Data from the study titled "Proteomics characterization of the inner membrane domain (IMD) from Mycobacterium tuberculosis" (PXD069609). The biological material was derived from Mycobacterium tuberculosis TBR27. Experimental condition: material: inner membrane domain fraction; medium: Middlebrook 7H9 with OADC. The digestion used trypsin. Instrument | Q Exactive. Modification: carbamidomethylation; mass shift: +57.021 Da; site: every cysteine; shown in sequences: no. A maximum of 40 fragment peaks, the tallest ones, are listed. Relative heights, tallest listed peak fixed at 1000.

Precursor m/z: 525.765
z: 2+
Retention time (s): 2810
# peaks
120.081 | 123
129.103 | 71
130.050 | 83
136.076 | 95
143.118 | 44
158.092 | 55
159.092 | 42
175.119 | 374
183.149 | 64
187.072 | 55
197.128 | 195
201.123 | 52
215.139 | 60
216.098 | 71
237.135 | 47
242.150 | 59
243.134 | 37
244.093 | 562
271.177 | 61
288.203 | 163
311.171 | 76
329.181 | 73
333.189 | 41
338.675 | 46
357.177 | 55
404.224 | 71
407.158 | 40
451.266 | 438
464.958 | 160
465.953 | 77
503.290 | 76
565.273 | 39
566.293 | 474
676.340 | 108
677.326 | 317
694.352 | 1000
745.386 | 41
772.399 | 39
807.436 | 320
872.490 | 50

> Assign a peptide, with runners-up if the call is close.
GGEIQDYLR, firm

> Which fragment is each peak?
- 136.076: Y immonium
- 158.092: y1-NH3
- 175.119: y1
- 187.072: int(GE)
- 215.139: int(EI-CO)
- 216.098: a3
- 242.150: int(IQ)
- 243.134: int(EI)
- 244.093: b3
- 271.177: y2-NH3
- 288.203: y2
- 329.181: a4
- 338.675: y5-H2O++
- 357.177: b4
- 404.224: y6++
- 407.158: int(QDY)
- 451.266: y3
- 566.293: y4
- 676.340: y5-H2O
- 677.326: y5-NH3
- 694.352: y5
- 807.436: y6

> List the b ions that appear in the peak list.
b3 and b4.

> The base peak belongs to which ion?
m/z 694.352 is y5: the last 5 residues (QDYLR), charge 1+.

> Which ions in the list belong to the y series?
y1, y2, y3, y4, y5 and y6.

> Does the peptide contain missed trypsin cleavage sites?
There are none.